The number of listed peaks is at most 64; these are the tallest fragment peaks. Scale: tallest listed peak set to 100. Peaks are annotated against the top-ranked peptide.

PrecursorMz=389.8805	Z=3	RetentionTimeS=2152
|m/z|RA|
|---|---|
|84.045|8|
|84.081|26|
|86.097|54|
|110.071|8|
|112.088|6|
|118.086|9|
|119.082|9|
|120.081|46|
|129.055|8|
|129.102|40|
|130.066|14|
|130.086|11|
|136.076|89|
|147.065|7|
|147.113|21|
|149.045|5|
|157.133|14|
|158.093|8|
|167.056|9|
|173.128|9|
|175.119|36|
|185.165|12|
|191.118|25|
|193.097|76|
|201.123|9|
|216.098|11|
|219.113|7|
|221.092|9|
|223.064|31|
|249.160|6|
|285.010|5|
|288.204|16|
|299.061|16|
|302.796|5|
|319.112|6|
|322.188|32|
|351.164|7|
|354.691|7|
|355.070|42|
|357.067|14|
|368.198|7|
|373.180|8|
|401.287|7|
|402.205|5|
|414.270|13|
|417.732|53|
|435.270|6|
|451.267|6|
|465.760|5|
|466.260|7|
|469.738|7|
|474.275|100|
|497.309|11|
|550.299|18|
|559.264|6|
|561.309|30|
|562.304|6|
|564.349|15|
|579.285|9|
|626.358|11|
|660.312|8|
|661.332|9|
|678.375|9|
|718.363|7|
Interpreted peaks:
* 175.119 = y1
* 322.188 = y2
* 579.285 = y4
* 368.198 = y5^2+
* 417.732 = y6^2+
* 474.275 = y7^2+
* 221.092 = b2
* 158.093 = y1-NH3
* 718.363 = y5-NH3
* 465.760 = y7-NH3^2+
* 193.097 = a2
* 84.045 = immonium E-H2O
* 86.097 = immonium L/I
* 112.088 = immonium R-NH3
* 120.081 = immonium F
* 136.076 = immonium Y
ID: GYLVRQEFR
How sure: confident
Close rivals: none found
Theoretical neutral mass: 1166.6196 Da
Error: +0.0 ppm
Bonds covered: 6 of 8
Neutral mass: 1166.620 Da
Residues the ladder does not order: G1-Y2, Q6-E7

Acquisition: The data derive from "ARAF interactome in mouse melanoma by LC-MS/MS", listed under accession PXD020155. This one is from Mus musculus. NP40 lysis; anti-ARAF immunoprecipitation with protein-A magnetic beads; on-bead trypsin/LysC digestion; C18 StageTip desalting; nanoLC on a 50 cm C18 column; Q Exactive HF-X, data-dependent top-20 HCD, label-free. Experimental condition: strain: NRAS-mutated mouse melanoma cells; material: cultured melanoma cells; medium: HAM F-12 with 10% fetal bovine serum; extract: anti-ARAF immunoprecipitation, on-bead tryptic digest. Protein cleavage by trypsin. Tandem mass spectra were obtained on Q Exactive HF-X by means of HCD fragmentation.